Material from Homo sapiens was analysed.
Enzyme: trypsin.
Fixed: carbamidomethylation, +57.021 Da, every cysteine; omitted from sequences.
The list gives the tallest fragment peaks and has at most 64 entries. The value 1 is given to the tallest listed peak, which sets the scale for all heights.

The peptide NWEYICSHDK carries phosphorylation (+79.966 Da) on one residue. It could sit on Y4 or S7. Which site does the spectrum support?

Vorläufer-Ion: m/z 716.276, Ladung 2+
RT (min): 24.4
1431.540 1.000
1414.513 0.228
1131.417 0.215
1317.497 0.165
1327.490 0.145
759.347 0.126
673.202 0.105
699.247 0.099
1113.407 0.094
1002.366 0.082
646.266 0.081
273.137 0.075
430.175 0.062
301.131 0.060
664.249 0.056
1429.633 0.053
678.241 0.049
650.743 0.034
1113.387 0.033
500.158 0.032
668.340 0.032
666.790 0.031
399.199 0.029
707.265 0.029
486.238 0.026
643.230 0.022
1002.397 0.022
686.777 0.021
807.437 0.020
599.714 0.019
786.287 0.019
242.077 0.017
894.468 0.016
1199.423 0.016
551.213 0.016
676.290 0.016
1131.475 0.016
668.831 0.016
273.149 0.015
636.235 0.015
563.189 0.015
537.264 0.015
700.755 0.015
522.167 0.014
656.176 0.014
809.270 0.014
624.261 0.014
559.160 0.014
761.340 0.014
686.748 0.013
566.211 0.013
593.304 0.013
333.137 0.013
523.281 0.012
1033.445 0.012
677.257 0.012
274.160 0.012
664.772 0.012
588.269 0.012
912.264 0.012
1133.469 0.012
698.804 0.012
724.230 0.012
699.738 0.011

The modification is assigned to Y4: NWEY(+79.97)ICSHDK. y5 at 646.266, b4 at 673.202 and y6 at 759.347 can be matched with the modification on Y4, but not with it on S7.

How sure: 99%
Peaks accounted for: 1431.540 precursor | 1131.417 y8 | 1317.497 y9 | 759.347 y6 | 673.202 b4 | 1113.407 y8-H2O | 1002.366 y7 | 646.266 y5 | 273.137 a2 | 430.175 b3 | 301.131 b2 | 650.743 y9-NH3++ | 500.158 internal-CSHD | 399.199 y3 | 707.265 precursor-H2O++ | 486.238 y4 | 643.230 b9++ | 786.287 b5 | 656.176 b4-NH3 | 559.160 internal-WEY(+79.97) | 566.211 y8++